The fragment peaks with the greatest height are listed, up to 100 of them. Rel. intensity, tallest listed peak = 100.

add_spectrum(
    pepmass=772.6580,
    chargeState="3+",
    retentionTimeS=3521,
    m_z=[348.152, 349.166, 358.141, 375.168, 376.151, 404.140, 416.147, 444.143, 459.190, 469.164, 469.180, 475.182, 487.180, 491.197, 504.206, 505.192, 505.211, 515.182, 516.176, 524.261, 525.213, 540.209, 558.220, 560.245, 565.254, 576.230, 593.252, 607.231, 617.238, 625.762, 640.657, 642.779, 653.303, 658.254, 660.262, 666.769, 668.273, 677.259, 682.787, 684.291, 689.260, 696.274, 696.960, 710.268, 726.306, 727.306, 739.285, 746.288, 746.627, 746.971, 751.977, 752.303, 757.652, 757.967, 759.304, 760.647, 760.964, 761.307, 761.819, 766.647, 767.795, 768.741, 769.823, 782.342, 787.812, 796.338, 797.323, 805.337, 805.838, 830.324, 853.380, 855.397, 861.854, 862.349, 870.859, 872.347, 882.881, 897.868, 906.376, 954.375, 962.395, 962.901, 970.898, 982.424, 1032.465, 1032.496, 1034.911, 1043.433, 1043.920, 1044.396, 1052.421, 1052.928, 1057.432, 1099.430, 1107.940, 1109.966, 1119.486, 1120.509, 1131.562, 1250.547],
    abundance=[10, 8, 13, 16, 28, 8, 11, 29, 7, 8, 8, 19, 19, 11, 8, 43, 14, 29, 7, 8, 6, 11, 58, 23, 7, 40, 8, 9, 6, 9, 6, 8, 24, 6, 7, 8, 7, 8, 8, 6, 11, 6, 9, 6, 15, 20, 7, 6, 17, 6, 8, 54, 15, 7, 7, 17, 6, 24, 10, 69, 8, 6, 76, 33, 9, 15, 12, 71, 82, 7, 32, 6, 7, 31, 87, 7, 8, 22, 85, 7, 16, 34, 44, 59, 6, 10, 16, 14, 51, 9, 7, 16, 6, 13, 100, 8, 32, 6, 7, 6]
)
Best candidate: TQ(-nh3)YEAMASSNMHEAEEWYR
Posterior probability: 0.65
Precursor neutral mass: 2314.952 Da
Peak annotations:
- 524.261: y3
- 653.303: y4
- 782.342: y5
- 853.380: y6
- 982.424: y7
- 1119.486: y8
- 560.245: y8++
- 625.762: y9++
- 682.787: y10++
- 726.306: y11++
- 769.823: y12++
- 805.337: y13++
- 870.859: y14++
- 906.376: y15++
- 970.898: y16++
- 1052.421: y17++
- 1107.940: y18++
- 376.151: b3
- 505.192: b4
- 576.230: b5
- 767.795: b14++
- 761.307: y12-NH3++
- 796.338: y13-H2O++
- 861.854: y14-H2O++
- 862.349: y14-NH3++
- 897.868: y15-NH3++
- 962.395: y16-NH3++
- 1043.433: y17-H2O++
- 1043.920: y17-NH3++
- 1099.430: y18-NH3++
- 358.141: b3-H2O
- 487.180: b4-H2O
- 558.220: b5-H2O
- 689.260: b6-H2O
- 348.152: a3
- 766.647: parent-H2O+++
- 475.182: Q(-nh3)YEA internal
- 805.838: y13++ 13C
- 962.901: y16-NH3++ 13C
- 1052.928: y17++ 13C

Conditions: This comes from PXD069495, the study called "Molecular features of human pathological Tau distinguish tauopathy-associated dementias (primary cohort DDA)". The sample was taken from Homo sapiens. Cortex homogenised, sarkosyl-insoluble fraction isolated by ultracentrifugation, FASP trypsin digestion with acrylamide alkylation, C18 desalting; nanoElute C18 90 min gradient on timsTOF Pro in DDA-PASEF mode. Sample conditions: material: cerebral cortex; clinical group: Alzheimer disease; extract: sarkosyl-insoluble fraction. The peptides come from proteins digested with trypsin. The mass spectrometer used for acquisition was timsTOF Pro.